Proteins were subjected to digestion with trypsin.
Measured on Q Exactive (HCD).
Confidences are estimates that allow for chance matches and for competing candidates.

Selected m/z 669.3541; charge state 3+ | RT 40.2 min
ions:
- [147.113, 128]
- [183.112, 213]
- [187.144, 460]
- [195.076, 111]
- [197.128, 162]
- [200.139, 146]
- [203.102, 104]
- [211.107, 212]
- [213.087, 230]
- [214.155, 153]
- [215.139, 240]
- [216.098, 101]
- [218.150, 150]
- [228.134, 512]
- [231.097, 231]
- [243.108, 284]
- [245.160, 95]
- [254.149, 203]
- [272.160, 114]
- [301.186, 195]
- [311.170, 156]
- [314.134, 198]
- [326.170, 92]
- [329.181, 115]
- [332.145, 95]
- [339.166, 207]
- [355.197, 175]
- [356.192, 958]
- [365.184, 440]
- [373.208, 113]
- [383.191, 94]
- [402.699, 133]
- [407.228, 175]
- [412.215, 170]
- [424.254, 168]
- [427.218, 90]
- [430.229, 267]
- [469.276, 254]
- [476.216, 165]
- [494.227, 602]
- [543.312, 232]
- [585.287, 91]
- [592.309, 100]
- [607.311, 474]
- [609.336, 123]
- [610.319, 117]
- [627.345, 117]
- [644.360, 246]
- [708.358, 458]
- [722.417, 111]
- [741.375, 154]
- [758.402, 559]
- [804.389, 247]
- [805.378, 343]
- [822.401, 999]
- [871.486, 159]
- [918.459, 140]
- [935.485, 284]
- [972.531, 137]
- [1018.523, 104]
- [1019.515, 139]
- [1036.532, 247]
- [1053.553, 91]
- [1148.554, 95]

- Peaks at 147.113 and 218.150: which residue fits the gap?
  The gap amounts to 71.037; the matching residue is alanine (A) at residue mass 71.037.

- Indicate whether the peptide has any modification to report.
  Yep: oxidation on M16.

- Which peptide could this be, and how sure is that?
  LNQIGTLTETLNTIEM[Oxidation]AK (confidence 99%)

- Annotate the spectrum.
  y1 147.113, y2 218.150, y3 365.184, y4 494.227, y5 607.311, y6 708.358, y7 822.401, y8 935.485, y9 1036.532, b2 228.134, b3 356.192, b4 469.276, b6 627.345, y3-64 301.186, y4-64 430.229, y4-18 476.216, y5-64 543.312, y6-64 644.360, y7-64 758.402, y7-18 804.389, y7-17 805.378, y7-18^2+ 402.699, y8-64 871.486, y8-17 918.459, y9-64 972.531, y9-18 1018.523, y9-17 1019.515, y10-17 1148.554, b2-17 211.107, b3-17 339.166, b6-18 609.336, b6-17 610.319, b7-18 722.417, b10-18 1053.553, a2 200.139, internal TL-28 187.144, internal TL-18 197.128, internal TE-28 203.102, internal TE-18 213.087, internal TL 215.139, internal NT 216.098, internal TE 231.097, internal NQ 243.108, internal IGT-18 254.149, internal IGT 272.160, internal TLN-18 311.170, internal TET-18 314.134, internal TLN 329.181, internal TET 332.145, internal GTLT 373.208

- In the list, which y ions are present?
  y1, y2, y3, y4, y5, y6, y7, y8 and y9.